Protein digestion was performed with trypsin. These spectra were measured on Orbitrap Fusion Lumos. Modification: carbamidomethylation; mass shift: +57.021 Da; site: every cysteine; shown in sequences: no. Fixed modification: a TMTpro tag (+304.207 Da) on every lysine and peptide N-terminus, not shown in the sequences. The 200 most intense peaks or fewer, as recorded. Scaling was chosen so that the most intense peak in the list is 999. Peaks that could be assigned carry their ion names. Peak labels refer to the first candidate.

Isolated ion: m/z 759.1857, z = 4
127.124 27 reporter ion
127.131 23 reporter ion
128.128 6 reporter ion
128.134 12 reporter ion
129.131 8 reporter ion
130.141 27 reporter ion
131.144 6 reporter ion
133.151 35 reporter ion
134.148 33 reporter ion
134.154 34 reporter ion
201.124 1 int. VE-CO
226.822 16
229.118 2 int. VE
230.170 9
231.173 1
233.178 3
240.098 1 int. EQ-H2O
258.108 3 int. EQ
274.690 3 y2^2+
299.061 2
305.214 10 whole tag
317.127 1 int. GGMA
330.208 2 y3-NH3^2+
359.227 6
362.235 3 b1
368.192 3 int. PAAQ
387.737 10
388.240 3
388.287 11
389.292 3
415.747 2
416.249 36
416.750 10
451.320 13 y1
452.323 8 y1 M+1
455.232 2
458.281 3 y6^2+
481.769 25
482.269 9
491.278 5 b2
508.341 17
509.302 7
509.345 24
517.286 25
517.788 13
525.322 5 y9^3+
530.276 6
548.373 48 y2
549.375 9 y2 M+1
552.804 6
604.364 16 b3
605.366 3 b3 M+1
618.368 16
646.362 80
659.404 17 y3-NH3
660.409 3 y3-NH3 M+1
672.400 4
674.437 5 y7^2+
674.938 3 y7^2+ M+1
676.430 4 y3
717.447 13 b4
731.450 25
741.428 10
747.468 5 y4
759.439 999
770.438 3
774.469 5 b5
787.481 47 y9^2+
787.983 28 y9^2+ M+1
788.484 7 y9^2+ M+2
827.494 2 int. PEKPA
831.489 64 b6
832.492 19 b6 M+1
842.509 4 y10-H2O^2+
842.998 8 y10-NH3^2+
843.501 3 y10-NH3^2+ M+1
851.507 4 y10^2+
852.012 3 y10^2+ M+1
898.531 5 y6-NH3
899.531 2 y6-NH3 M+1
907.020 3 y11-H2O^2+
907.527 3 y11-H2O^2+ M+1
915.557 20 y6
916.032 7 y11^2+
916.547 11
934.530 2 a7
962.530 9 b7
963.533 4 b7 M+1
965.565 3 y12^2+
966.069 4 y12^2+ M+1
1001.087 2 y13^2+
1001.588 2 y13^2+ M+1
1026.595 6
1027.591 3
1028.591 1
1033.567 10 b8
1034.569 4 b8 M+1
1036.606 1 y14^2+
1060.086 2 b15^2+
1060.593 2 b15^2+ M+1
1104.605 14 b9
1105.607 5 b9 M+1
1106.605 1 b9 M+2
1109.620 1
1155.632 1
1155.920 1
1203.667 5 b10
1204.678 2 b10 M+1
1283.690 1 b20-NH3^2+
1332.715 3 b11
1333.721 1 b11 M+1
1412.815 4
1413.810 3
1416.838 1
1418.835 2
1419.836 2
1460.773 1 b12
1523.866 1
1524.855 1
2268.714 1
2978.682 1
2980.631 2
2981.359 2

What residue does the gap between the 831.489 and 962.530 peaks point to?
Gap: 131.041 | Match: methionine (M) | Residue mass: 131.040

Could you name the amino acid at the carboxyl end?
Lysine (K).

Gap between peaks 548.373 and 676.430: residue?
The gap equals 128.057 and corresponds to glutamine (Q), which has a residue mass of 128.059.

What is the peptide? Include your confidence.
GEILGGMAAVEQPEKPAAQPK
Est. probability: 99%

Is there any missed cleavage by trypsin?
No missed sites.

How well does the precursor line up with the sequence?
The expected m/z is 759.1860, making the error -0.4 ppm.